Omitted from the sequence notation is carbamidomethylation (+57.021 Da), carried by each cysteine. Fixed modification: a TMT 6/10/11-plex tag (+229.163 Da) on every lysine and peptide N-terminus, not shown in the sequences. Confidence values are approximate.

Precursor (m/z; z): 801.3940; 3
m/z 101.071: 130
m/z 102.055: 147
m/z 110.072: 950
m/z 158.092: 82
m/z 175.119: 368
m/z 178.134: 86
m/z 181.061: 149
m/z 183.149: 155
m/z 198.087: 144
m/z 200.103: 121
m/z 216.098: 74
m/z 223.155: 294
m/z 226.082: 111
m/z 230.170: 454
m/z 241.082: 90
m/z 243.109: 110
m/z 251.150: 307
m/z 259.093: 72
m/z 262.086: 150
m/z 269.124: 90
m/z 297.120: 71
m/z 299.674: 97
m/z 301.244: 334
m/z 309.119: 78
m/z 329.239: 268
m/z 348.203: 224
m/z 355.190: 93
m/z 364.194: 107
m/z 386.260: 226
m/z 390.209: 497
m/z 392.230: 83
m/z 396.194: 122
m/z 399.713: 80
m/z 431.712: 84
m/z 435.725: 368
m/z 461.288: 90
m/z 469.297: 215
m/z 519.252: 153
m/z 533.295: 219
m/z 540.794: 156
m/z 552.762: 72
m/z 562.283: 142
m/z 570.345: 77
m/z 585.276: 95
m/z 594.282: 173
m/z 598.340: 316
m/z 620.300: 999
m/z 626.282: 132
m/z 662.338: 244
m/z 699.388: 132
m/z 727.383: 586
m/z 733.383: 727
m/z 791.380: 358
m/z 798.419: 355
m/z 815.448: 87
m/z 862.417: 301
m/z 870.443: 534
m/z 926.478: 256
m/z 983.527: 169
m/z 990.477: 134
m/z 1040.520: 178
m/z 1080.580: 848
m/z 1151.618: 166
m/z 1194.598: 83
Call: VGM(+15.99)EEAQNM(+15.99)APLHITESQR, near certain
Mods: oxidation on M3 and oxidation on M9; Chemical formula: C96[13C]4H165N28[15N]O35S2; Precursor mass error: +1.4 ppm; Bonds covered: 16 of 18; Species: Mus musculus; Precursor neutral mass: 2401.160 Da; Order not fixed by the main ion series: N8-M9, S17-Q18
Interpreted peaks:
- y5, 620.30
- immonium H, 110.07
- y9, 1080.58
- y6, 733.38
- b5-CH4SO, 727.38
- y7, 870.44
- y3, 390.21
- whole tag, 230.17
- y1, 175.12
- y7^2, 435.73
- b5, 791.38
- b6-CH4SO, 798.42
- a1, 301.24
- b4-CH4SO, 598.34
- int LH, 251.15
- b6, 862.42
- int LH-CO, 223.16
- b1, 329.24
- b7-CH4SO, 926.48
- b4, 662.34
- b2, 386.26
- int PLH, 348.20
- b3, 533.30
- b3-CH4SO, 469.30
- b8-CH4SO, 1040.52
- y8, 983.53
- y10, 1151.62
- y9^2, 540.79
- y4, 519.25
- int NM(+15.99), 262.09
- immonium E, 102.06
- int SQ-H2O, 198.09
- b7, 990.48
- immonium Q, 101.07
- int AQ, 200.10
- int QN, 243.11
- int PLHI, 461.29
- int EE-H2O, 241.08
- y1-NH3, 158.09
- int SQ, 216.10
- int EE, 259.09

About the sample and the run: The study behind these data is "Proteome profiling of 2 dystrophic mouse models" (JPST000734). This one is from Mus musculus. The sample: strain: C57BL/6 background; material: tibialis anterior muscle; health: mixed: healthy and Duchenne muscular dystrophy models; time: 16 weeks of age; multiplexed genotypes: wild type, mdx, mdx52 (3 mice each); fraction: IEF fraction 63. Proteins were proteolysed with trypsin. Acquisition: HCD on Q Exactive.